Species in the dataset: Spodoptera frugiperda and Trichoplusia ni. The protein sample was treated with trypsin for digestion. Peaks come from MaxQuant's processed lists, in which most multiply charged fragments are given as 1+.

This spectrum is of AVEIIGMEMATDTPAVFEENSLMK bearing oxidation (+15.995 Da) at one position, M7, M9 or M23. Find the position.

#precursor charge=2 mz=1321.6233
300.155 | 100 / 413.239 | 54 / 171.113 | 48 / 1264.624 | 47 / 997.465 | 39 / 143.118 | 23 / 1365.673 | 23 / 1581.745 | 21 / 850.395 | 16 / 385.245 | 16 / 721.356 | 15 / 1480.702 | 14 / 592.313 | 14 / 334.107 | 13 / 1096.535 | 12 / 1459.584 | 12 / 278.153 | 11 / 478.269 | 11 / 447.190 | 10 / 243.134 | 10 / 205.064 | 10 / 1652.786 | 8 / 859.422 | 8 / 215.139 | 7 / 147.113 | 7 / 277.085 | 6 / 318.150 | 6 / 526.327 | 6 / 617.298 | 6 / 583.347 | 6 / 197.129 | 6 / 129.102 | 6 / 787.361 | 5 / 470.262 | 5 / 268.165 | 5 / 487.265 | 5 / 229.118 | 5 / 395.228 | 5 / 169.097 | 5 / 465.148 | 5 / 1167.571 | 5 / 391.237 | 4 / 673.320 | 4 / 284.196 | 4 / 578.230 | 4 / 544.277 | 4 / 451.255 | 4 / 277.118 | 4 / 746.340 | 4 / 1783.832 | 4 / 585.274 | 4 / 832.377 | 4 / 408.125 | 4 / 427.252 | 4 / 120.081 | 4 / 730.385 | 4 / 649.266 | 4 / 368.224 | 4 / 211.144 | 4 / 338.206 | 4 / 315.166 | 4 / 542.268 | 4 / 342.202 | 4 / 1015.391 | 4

The peptide is AVEIIGM[Oxidation]EMATDTPAVFEENSLMK, with the modification on M7. Placement on M7 fits b7 at 730.385, b8 at 859.422 and y16 at 1783.832; placement on M9 does not. A fit to y8 at 997.465, y11 at 1264.624 and y12 at 1365.673 is obtained with M7 and not with M23.

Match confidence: very strong, 99%
Peak annotations:
  147.11 y1
  278.15 y2
  391.24 y3
  478.27 y4
  592.31 y5
  721.36 y6
  850.40 y7
  997.47 y8
  1096.54 y9
  1167.57 y10
  1264.62 y11
  1365.67 y12
  1480.70 y13
  1581.75 y14
  1652.79 y15
  1783.83 y16
  171.11 b2
  300.16 b3
  413.24 b4
  526.33 b5
  583.35 b6
  730.39 b7
  859.42 b8
  129.10 y1-H2O
  395.23 b4-H2O
  143.12 a2
  385.25 a4
  169.10 int(PA)
  205.06 int(GM[Oxidation])
  215.14 int(EI-CO)
  229.12 int(VE)
  243.13 int(EI)
  268.17 int(PAV)
  277.09 int(M[Oxidation]E)
  277.12 int(FE)
  284.20 int(IIG)
  315.17 int(NSL)
  318.15 int(IGM[Oxidation])
  334.11 int(GM[Oxidation]E)
  342.20 int(VEI)
  408.13 int(M[Oxidation]EM)
  447.19 int(IGM[Oxidation]E)
  465.15 int(GM[Oxidation]EM)
  544.28 int(PAVFE)
  673.32 int(PAVFEE)
  120.08 F immonium